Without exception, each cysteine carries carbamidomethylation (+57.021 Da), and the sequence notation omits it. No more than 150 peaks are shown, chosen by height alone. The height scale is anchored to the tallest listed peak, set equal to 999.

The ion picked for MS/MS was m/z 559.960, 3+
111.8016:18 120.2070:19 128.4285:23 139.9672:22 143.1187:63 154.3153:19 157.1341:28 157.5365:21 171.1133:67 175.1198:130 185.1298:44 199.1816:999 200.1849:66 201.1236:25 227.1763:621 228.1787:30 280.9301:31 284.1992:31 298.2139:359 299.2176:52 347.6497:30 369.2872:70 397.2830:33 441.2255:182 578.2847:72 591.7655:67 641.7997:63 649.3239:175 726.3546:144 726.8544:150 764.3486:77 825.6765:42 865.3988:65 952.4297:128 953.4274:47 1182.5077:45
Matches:
#1 LLAVVTESTDAHHER: very high, 99%
Formula: C71H116N22O25
Theoretical neutral mass: 1676.8482 Da
Share of listed intensity explained: 93%
From protein: ER membrane protein complex subunit 1 (EMC1, Q8N766)
Protein positions: 740-754
Species: Homo sapiens
Precursor neutral mass: 1676.858 Da
Order not fixed by the main ion series: T6-E7, H13-E14
Peak identities:
ion	m/z
int(AV-CO)	143.1187
int(LA-CO)	157.1341
int(AV)	171.1133
y1+	175.1198
int(LA)	185.1298
a2+	199.1816
a2+ isotope	200.1849
int(VT)	201.1236
b2+	227.1763
b2+ isotope	228.1787
int(LAV)	284.1992
b3+	298.2139
b3+ isotope	299.2176
a4+	369.2872
b4+	397.2830
y3+	441.2255
y4+	578.2847
y10++	591.7655
y5+	649.3239
y13++	726.3546
y13++ isotope	726.8544
y6+	764.3486
y7+	865.3988
y8+	952.4297
y8+ isotope	953.4274
y10+	1182.5077

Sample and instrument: Source species: Homo sapiens. Fragment ions were generated by HCD.